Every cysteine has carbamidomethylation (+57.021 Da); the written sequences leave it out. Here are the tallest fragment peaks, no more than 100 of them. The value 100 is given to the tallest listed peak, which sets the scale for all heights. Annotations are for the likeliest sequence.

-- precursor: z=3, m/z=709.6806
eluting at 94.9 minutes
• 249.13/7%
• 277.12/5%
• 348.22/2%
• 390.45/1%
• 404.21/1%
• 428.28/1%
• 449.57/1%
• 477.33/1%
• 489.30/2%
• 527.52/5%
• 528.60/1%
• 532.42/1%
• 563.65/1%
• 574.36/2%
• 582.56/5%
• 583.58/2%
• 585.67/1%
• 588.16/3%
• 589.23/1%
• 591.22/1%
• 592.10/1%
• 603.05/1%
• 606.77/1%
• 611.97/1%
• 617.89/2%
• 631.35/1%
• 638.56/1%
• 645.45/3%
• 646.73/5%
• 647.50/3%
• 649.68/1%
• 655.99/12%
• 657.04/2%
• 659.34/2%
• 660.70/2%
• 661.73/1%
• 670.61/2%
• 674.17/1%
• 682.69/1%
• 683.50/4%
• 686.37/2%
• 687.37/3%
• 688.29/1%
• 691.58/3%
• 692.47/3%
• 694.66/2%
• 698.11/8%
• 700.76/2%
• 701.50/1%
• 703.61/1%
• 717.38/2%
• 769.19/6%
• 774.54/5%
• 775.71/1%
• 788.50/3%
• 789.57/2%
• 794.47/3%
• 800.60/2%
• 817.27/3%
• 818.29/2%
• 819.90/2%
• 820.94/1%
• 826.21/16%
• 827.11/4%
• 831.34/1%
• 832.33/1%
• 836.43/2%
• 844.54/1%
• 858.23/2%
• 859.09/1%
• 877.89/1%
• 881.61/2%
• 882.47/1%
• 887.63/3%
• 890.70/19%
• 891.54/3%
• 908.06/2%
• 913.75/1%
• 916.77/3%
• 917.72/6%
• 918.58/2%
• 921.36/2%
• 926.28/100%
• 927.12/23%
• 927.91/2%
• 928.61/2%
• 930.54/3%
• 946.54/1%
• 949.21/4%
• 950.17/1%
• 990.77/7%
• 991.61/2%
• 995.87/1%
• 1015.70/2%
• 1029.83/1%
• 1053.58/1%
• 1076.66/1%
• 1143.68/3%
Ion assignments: 249.13: a2; 277.12: b2; 348.22: b3; 527.52: y8²⁺; 655.99: y10²⁺; 686.37: b6-H2O; 687.37: b6-NH3; 688.29: b6-NH3+i; 717.38: y5; 769.19: y12²⁺; 788.50: y6; 789.57: y6+i; 826.21: y13²⁺; 890.70: y14²⁺; 926.28: y15²⁺; 990.77: y16²⁺
What it could be:
1) FEAENLIEQHQAENWLR (secure, 99%)
Mass error: +0.9 ppm
Explained intensity: 51%
Bond coverage: 9 of 16
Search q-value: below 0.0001
Neutral mass: 2126.020 Da

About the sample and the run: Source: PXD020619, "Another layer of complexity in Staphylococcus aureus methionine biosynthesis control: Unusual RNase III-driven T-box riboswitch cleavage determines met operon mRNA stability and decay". The sample was obtained from Staphylococcus aureus subsp. aureus str. Newman. Conditions of this sample: strain: Newman; material: cells; medium: chemically defined medium without methionine; treatment: methionine addition after methionine deprivation; dose: 10 mM methionine; time: 240 min after methionine addition; method: Orbitrap Elite, label-free. Proteins were cut into peptides with trypsin. Acquired with CID fragmentation. Low-resolution MS/MS; allow 0.5 m/z on fragment masses.